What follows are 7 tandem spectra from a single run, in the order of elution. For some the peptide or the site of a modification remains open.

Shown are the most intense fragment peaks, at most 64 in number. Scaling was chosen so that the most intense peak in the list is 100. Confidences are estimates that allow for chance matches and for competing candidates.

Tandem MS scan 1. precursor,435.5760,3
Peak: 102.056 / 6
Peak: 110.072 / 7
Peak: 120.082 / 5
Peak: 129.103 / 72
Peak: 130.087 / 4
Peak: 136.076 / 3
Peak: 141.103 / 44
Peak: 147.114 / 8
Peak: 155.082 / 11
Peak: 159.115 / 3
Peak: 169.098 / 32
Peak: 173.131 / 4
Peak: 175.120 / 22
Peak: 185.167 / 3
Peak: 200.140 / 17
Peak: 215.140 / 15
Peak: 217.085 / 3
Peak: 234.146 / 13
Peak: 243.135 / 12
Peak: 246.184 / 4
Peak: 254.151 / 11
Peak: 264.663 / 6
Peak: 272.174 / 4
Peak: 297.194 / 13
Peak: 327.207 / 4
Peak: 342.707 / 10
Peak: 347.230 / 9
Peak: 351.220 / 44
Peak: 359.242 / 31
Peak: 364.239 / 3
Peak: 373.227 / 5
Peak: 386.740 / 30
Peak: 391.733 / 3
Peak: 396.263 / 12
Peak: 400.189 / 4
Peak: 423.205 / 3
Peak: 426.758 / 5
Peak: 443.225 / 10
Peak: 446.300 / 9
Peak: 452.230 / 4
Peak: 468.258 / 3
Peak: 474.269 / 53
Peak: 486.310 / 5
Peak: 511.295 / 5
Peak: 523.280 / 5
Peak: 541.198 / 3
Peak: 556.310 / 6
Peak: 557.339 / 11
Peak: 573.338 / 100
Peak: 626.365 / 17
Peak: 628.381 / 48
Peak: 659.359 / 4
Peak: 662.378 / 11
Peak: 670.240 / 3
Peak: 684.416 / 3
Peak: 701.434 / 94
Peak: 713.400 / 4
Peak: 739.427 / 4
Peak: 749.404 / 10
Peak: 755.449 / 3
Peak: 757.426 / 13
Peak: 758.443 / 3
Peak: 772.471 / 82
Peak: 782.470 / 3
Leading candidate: AKADGLSSEVISK
Reliability: fairly high, 90%
Protein's organism: Methanococcus maripaludis
Annotation: 147.114 y1, 234.146 y2, 347.230 y3, 446.300 y4, 662.378 y6, 749.404 y7, 200.140 b2, 443.225 b5, 556.310 b6, 129.103 y1-H2O, 130.087 y1-NH3, 215.140 y4-NH3²⁺, 254.151 b3-NH3, 102.056 immonium E

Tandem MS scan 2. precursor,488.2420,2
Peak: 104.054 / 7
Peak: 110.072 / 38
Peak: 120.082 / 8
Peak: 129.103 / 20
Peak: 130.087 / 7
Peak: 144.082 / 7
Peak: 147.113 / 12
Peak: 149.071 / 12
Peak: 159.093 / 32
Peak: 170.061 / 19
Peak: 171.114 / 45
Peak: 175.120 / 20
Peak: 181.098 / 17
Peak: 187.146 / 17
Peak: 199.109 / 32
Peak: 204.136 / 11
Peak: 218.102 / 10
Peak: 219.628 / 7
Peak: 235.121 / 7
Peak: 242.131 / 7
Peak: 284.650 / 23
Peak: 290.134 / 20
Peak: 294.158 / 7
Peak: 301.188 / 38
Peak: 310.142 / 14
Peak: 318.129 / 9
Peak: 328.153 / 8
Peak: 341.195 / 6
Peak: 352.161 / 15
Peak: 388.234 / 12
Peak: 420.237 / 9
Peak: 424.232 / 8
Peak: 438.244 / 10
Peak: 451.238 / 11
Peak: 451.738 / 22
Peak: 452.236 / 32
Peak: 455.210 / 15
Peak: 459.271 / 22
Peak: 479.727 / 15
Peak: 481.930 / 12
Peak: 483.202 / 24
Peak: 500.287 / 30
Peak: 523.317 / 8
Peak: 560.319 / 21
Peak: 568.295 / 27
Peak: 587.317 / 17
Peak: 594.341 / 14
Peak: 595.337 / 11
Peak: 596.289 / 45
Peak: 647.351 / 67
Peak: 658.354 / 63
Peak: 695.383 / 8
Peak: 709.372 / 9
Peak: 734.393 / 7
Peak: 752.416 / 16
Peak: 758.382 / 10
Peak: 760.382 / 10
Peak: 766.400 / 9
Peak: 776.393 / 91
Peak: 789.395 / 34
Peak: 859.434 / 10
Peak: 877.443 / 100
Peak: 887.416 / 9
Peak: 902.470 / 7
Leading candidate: WMASPAGQK
Reliability: high, 99%
Protein's organism: Nitratidesulfovibrio vulgaris
Annotation: 147.113 y1, 500.287 y5, 587.317 y6, 658.354 y7, 789.395 y8, 318.129 b2, 129.103 y1-H2O, 130.087 y1-NH3, 242.131 y5-NH3²⁺, 290.134 a2, 479.727 prec-NH3²⁺, 104.054 immonium M, 159.093 immonium W

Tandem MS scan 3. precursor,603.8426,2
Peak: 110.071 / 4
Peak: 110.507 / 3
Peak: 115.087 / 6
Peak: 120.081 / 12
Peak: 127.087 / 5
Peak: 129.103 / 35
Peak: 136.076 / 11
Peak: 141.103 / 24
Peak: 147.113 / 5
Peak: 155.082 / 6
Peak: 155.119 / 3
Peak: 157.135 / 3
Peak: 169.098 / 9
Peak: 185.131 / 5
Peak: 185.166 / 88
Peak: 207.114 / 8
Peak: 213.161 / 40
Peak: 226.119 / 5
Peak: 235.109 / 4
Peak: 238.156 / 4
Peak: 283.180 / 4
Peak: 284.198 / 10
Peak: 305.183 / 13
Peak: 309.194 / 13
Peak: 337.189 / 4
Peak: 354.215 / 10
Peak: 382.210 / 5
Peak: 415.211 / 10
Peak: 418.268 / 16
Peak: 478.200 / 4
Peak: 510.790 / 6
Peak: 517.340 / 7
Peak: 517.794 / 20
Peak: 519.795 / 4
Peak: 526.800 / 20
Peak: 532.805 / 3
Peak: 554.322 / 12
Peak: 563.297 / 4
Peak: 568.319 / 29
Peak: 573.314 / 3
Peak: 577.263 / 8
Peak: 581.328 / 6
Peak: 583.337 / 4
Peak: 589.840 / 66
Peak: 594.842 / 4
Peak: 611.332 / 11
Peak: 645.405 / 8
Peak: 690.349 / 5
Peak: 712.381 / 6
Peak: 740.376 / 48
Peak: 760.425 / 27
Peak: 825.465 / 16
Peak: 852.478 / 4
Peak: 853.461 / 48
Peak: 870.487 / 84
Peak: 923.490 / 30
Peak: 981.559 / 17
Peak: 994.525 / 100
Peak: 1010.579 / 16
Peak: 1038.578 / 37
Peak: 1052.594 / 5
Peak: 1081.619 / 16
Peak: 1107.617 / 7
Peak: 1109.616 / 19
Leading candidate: VIAYDQVLSAK
Reliability: high, 99%
Protein's organism: Nitratidesulfovibrio vulgaris
Annotation: 147.113 y1, 305.183 y3, 418.268 y4, 517.340 y5, 760.425 y7, 923.490 y8, 994.525 y9, 1107.617 y10, 213.161 b2, 284.198 b3, 690.349 b6, 129.103 y1-H2O, 185.166 a2, 594.842 prec-H2O²⁺, 136.076 immonium Y

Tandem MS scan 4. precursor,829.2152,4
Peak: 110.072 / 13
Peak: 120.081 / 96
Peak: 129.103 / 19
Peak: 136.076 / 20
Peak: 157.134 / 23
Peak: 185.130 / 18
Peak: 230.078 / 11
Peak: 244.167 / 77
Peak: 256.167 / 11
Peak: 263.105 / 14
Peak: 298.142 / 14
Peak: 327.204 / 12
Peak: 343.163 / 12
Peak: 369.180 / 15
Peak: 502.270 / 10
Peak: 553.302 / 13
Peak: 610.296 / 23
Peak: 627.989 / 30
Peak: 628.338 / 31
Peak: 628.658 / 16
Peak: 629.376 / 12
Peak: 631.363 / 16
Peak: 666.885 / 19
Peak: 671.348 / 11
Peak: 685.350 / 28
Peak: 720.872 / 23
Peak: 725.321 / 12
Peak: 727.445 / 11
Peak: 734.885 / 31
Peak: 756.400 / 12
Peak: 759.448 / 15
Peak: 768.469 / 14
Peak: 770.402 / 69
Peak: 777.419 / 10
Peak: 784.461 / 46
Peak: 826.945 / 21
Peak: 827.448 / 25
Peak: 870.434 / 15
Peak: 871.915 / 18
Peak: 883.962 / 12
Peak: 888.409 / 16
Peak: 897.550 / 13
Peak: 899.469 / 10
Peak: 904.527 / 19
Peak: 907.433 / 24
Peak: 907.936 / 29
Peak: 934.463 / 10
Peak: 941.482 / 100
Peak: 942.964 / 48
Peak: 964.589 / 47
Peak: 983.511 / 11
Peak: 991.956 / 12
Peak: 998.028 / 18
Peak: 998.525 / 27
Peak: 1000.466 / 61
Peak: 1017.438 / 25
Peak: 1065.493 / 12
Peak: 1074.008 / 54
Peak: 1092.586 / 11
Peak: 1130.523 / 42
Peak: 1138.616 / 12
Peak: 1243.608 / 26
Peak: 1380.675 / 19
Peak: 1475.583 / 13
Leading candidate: ALAALAKEPVPAEALAPYGLASASFGVDYIIPK
Reliability: fairly high, 90%
Protein's organism: Nitratidesulfovibrio vulgaris
Annotation: 244.167 y2, 904.527 y8, 1138.616 y10, 899.469 y17²⁺, 185.130 b2, 256.167 b3, 327.204 b4, 768.469 b8, 964.589 b10, 631.363 b13²⁺, 666.885 b14²⁺, 129.103 y1-H2O, 157.134 a2, 298.142 internal PAE, 369.180 internal PAEA, 502.270 internal PYGLA, 553.302 internal PAEALA, 120.081 immonium F, 136.076 immonium Y
Further peaks fit a co-eluting peptide: AIHERYGDKAEVVAINDLFDAATNFHLLEYDTNYGR, charge 5, m/z 829.01; its peaks: 610.296 y5, 725.321 y6, 770.402 b6, 1017.438 y8, 1130.523 y9, 1243.608 y10

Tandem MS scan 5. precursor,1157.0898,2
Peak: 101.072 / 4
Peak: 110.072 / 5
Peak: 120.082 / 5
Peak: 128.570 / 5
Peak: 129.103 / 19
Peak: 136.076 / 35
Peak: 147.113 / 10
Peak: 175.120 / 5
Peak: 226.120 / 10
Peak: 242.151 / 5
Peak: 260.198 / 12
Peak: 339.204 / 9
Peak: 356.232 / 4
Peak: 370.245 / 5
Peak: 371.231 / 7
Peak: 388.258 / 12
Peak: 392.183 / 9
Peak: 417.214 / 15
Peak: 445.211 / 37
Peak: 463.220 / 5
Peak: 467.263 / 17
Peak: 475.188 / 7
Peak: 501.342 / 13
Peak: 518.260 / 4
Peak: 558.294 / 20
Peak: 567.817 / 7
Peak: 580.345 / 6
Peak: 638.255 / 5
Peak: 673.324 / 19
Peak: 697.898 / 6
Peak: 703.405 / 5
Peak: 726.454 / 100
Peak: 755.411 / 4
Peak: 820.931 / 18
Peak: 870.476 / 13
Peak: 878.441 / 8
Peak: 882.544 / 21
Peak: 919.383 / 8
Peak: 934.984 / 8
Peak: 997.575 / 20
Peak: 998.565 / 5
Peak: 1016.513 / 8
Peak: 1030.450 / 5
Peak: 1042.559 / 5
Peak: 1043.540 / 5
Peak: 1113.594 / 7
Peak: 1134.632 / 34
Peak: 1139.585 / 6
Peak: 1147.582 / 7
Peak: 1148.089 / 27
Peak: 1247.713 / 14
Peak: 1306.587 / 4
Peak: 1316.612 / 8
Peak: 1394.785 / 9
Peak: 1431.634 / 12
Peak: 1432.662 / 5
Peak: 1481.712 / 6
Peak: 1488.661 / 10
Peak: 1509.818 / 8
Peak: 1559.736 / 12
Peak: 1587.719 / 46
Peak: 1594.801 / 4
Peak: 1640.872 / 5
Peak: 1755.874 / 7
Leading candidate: (-17.03)-QVAYLDMDFLHDGVPQLQLK
Reliability: high, 99%
Protein's organism: Nitratidesulfovibrio vulgaris
Annotation: 147.113 y1, 260.198 y2, 388.258 y3, 501.342 y4, 726.454 y6, 882.544 y8, 997.575 y9, 1134.632 y10, 567.817 y10²⁺, 1247.713 y11, 1394.785 y12, 697.898 y12²⁺, 1509.818 y13, 755.411 y13²⁺, 1640.872 y14, 820.931 y14²⁺, 1755.874 y15, 878.441 y15²⁺, 934.984 y16²⁺, 1016.513 y17²⁺, 445.211 b4, 558.294 b5, 673.324 b6, 919.383 b8, 1316.612 b11, 1431.634 b12, 1488.661 b13, 1587.719 b14, 129.103 y1-H2O, 370.245 y3-H2O, 371.231 y3-NH3, 417.214 a4, 1559.736 a14, 1148.089 prec-H2O²⁺, 226.120 internal PQ, 242.151 internal QL, 339.204 internal PQL, 392.183 internal YLD, 463.220 internal AYLD, 467.263 internal PQLQ, 475.188 internal LDMD, 580.345 internal PQLQL, 101.072 immonium Q, 110.072 immonium H, 120.082 immonium F, 136.076 immonium Y

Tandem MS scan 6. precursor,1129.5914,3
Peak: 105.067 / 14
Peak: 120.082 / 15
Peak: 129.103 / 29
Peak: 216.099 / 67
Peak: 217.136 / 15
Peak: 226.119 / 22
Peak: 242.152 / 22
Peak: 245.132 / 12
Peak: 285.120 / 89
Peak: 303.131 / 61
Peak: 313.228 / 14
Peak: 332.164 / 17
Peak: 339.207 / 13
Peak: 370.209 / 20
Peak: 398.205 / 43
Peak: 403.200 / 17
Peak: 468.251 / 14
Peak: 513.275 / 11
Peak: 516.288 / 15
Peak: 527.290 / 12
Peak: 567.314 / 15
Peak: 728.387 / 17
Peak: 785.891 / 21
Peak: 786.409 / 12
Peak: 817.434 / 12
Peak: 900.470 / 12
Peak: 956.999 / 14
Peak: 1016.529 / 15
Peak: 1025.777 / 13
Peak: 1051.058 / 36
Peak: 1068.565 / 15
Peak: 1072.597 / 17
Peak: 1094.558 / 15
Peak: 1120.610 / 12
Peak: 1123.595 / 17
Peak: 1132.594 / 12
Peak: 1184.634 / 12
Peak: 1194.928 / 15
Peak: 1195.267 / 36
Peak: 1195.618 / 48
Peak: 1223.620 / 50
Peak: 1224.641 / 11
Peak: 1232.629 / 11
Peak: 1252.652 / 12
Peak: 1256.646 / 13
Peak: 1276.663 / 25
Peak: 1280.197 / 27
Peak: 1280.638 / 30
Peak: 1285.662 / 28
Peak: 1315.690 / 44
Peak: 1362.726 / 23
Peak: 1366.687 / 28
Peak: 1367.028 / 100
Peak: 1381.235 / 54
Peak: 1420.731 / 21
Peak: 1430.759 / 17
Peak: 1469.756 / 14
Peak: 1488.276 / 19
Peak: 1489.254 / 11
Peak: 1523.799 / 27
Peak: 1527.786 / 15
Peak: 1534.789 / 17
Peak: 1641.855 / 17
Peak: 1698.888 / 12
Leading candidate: IAGVADVMALGMDMFKVKSAVEGASMKDLVFR
Reliability: low, 60%
Annotation: 1123.595 y10, 1252.652 y11, 1223.620 y22²⁺, 1280.197 y23²⁺, 1315.690 y24²⁺, 1381.235 y25²⁺, 1430.759 y26²⁺, 1488.276 y27²⁺, 1523.799 y28²⁺, 242.152 b3, 527.290 b6, 1132.594 b22²⁺, 1120.610 y20-H2O²⁺, 120.082 immonium F

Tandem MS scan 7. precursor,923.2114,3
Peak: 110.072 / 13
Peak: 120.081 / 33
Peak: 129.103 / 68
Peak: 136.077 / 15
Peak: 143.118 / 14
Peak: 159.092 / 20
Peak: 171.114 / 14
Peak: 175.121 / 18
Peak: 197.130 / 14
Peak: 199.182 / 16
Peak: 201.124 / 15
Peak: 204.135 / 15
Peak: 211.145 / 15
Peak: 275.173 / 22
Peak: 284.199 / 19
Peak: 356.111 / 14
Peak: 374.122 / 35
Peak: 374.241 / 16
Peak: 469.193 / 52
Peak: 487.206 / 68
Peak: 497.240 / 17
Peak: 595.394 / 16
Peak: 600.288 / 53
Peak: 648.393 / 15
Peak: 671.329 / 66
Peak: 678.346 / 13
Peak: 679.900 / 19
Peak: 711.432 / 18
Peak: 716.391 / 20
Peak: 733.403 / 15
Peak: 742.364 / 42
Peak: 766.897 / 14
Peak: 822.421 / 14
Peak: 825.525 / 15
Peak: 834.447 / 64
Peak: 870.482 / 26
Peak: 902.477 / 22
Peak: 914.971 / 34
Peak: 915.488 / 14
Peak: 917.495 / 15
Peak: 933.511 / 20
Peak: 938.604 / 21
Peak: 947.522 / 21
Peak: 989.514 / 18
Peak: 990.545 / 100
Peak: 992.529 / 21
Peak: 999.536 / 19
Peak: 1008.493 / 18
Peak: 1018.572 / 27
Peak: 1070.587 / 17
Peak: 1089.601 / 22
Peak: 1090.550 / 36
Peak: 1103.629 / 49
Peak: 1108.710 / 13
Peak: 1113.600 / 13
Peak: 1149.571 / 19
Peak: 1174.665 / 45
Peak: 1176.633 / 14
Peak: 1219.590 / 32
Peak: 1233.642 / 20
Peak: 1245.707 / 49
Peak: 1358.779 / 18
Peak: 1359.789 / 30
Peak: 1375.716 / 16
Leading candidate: SLRELLIIGLKGVAAYAEHAAVLGFR
Reliability: fairly high, 90%
Protein's organism: Nitratidesulfovibrio vulgaris
Annotation: 175.121 y1, 870.482 y8, 999.536 y9, 1070.587 y10, 1233.642 y11, 1375.716 y13, 915.488 y18²⁺, 201.124 b2, 825.525 b7, 938.604 b8, 1108.710 b10, 110.072 immonium H, 120.081 immonium F, 136.077 immonium Y

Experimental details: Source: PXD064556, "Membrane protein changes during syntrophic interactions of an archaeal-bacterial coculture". Species in the dataset: Nitratidesulfovibrio vulgaris str. Hildenborough and Methanococcus maripaludis S2. Experimental condition: material: whole cells; medium: CCMA medium, anaerobic, 37 °C; time: stationary phase. The protein sample was treated with trypsin for digestion. The measurements used Orbitrap Exploris 480 as the mass spectrometer and HCD for fragmentation.